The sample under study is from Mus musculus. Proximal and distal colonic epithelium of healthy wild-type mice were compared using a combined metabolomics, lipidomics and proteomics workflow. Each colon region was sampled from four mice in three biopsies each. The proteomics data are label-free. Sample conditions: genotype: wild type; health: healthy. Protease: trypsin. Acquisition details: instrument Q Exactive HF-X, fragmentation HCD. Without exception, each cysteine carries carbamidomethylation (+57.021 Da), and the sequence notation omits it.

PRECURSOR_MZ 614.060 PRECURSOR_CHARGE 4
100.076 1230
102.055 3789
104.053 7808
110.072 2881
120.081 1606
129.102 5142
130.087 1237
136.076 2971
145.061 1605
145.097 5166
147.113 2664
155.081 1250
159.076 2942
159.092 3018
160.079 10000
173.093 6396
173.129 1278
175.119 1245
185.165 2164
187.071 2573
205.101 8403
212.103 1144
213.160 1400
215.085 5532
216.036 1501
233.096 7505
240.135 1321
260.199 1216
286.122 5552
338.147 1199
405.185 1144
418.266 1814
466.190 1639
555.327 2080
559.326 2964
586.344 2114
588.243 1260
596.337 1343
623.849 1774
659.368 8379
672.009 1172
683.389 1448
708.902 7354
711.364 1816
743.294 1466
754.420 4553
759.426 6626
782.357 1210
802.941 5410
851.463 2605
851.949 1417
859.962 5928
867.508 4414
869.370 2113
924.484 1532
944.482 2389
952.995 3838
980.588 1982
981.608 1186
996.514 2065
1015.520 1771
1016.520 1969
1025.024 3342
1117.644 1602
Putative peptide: MTATGSGENSTVAEHLIAQHSAIK - very strong
Molecular formula: C102H169N31O37S | Calculated monoisotopic mass: 2452.2016 Da | Explained intensity: 74% | Cleavages seen: 20 of 23 | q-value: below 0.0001 | Protein: COP9 signalosome complex subunit 6 (Cops6, O88545) | Residues: 203-226 | Organism: Mus musculus | Observed mass: 2452.211 Da
Ion assignments:
102.06	imm. E
104.05	imm. M
110.07	imm. H
129.10	y1-H2O
130.09	y1-NH3
145.06	internal GS
145.10	internal TA-CO
147.11	y1
155.08	internal TA-H2O
159.08	internal TG
173.09	internal TA
187.07	internal GE
205.10	a2
215.09	b2-H2O
233.10	b2
260.20	y2
286.12	b3-H2O
338.15	internal AEH
405.19	b4
418.27	y4
555.33	y5
559.33	y10 2+
588.24	b7-H2O
623.85	y11 2+
659.37	y12 2+
683.39	y6
708.90	y13 2+
754.42	y7
759.43	y14 2+
802.94	y15 2+
859.96	y16 2+
867.51	y8
924.48	y17 2+
944.48	y18-NH3 2+
953.00	y18 2+
980.59	y9
996.51	y19 2+
1025.02	y20 2+
1117.64	y10